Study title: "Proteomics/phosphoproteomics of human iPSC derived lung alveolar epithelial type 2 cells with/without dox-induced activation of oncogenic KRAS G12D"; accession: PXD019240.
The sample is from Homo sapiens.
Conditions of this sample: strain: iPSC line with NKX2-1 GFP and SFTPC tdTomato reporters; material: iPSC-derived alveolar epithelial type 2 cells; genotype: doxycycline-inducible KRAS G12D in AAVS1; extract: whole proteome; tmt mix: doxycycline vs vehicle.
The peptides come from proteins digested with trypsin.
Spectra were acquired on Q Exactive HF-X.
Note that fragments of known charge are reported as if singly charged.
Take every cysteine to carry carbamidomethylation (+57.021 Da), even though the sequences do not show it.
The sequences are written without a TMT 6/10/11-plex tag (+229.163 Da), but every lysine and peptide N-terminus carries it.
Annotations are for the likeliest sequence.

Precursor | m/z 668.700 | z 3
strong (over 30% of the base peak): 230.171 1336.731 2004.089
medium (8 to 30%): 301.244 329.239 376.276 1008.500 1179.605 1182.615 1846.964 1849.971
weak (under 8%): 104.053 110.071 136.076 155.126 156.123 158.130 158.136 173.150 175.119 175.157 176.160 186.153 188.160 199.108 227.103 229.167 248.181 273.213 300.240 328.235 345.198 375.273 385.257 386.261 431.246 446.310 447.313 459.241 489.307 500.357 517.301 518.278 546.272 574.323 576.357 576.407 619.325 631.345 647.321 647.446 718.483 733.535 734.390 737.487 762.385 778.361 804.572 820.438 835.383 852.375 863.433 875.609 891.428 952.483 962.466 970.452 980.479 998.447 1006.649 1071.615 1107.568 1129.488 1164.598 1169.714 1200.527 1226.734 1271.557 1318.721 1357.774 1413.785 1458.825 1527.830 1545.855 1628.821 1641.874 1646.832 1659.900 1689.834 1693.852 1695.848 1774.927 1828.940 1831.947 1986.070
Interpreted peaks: y1 (376.276), y2 (733.535), y3 (804.572), y4 (875.609), y5 (1006.649), y6 (1169.714), y7 (1226.734), y8 (1357.774), y9 (1458.825), y10 (1545.855), y11 (1659.900), b1 (345.198), b2 (459.241), b3 (546.272), b4 (647.321), b5 (778.361), b6 (835.383), b7 (998.447), b8 (1129.488), b9 (1200.527), b10 (1271.557), b11 (1628.821), y11-H2O (1641.874), a2 (431.246), a3 (518.278), a4 (619.325), a7 (970.452), parent (2004.089), imm M (104.053), imm Y (136.076), whole tag (230.171)
ID: DNSTMGYMAAKK (almost certain, 99%)
Mods: only the fixed ones
Monoisotopic mass: 2003.0789 Da
Intensity explained: 38%
Bond coverage: 11 of 11
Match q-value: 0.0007
Protein match: Heat shock protein HSP 90-alpha (HSP90AA1, P07900)
Protein positions: 621-632
Residues whose order the peaks leave open: none